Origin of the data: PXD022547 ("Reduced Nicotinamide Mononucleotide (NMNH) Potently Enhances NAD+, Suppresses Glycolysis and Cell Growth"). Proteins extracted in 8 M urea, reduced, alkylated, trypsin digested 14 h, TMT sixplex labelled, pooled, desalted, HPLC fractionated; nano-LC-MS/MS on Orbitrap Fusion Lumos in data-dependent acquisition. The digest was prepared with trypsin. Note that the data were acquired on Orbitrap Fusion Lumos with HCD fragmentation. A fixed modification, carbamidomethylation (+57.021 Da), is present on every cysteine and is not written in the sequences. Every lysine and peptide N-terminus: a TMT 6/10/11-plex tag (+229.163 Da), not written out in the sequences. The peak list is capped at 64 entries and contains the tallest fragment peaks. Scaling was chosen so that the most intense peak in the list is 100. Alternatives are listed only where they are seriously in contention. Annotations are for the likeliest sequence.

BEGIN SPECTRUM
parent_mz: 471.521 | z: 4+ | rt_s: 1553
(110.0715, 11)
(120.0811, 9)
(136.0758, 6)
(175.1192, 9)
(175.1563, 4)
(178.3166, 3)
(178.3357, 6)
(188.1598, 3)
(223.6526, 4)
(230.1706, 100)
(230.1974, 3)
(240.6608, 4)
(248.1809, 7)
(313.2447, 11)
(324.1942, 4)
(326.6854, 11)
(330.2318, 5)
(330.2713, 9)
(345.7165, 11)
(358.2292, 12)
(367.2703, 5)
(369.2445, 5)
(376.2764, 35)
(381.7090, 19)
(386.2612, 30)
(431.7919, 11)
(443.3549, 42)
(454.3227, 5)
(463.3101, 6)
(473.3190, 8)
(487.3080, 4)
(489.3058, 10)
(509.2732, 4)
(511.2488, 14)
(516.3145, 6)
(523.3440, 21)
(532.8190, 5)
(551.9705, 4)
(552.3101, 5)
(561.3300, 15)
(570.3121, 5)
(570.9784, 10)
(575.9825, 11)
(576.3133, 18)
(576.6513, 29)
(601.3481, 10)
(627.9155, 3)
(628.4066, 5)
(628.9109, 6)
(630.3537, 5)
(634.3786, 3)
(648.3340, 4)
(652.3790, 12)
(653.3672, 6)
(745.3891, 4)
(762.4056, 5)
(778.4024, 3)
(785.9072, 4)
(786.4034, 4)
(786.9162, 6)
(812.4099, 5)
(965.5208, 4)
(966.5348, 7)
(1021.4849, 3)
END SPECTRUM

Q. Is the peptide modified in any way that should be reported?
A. No, none to report.

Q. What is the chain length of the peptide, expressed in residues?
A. 10 amino acid residues.

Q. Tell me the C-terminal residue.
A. Residue: lysine (K).

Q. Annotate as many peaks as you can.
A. 376.2764 y1 | 367.2703 y2^2+ | 431.7919 y3^2+ | 489.3058 y4^2+ | 532.8190 y5^2+ | 561.3300 y6^2+ | 324.1942 b3^2+ | 762.4056 b4 | 381.7090 b4^2+ | 1021.4849 b7 | 511.2488 b7^2+ | 516.3145 b2-NH3 | 630.3537 b3-NH3 | 745.3891 b4-NH3 | 120.0811 imm. F | 230.1706 cleaved tag

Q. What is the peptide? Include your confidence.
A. RFNDGSDEKK
Conf.: near certain, 99%

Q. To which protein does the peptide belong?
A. ATP synthase F(1) complex subunit alpha, mitochondrial (ATP5F1A, P25705), residues 231 to 240.

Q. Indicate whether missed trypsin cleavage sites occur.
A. Missed cleavages: 2; C-terminal to R1 and K9.

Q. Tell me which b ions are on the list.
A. b3, b4 and b7.

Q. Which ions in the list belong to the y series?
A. y1, y2, y3, y4, y5 and y6.